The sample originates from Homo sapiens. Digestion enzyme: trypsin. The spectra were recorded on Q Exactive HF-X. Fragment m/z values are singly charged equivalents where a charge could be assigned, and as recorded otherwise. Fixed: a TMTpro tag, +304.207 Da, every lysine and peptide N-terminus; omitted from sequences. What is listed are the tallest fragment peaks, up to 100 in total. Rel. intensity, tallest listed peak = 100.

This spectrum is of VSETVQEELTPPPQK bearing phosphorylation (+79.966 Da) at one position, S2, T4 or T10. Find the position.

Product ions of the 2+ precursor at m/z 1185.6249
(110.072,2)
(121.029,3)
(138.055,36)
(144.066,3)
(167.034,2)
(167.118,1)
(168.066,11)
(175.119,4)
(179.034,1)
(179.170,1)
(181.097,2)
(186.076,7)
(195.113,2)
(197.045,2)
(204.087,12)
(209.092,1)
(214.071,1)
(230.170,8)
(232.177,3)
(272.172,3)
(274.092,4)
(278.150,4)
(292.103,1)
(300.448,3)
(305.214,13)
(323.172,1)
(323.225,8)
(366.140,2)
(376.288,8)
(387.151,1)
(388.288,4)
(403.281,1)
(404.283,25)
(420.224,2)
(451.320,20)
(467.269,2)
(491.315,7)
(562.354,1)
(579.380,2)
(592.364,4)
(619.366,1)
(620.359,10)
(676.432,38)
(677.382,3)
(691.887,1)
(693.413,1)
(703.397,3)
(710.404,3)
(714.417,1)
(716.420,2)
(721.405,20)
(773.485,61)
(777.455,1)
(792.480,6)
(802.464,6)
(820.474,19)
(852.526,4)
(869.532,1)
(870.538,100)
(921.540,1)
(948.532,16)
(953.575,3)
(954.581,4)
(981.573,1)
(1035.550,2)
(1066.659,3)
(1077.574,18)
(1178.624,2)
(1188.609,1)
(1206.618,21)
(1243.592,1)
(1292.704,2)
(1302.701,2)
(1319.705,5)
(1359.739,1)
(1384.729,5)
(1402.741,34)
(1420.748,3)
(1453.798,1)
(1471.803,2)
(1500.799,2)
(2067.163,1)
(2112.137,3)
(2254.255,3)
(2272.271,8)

So it is T10: VSETVQEELT[Phospho]PPPQK. The signal assigned to b4 at 721.405, b5 at 820.474 and b8 at 1206.618 is compatible with T10 and not with T4. There is a fit between b4 at 721.405, b5 at 820.474 and b8 at 1206.618 and T10, and none between b4 at 721.405, b5 at 820.474 and b8 at 1206.618 and S2.

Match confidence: very high
Fragment ions: {"y1": 451.320, "y2": 579.380, "y3": 676.432, "y4": 773.485, "y5": 870.538, "b1": 404.283, "b2": 491.315, "b3": 620.359, "b4": 721.405, "b5": 820.474, "b6": 948.532, "b7": 1077.574, "b8": 1206.618, "b9": 1319.705, "y2-NH3": 562.354, "y6-H3PO4": 953.575, "y7-H3PO4": 1066.659, "b4-H2O": 703.397, "b5-H2O": 802.464, "b8-H2O": 1188.609, "b10-H3PO4": 1402.741, "a1": 376.288, "a3": 592.364, "a4": 693.413, "a5": 792.480, "a8": 1178.624, "internal PP-CO": 167.118, "internal PP": 195.113, "internal PPQ": 323.172, "internal QEE": 387.151, "internal PPPQ": 420.224, "cleaved tag": 305.214}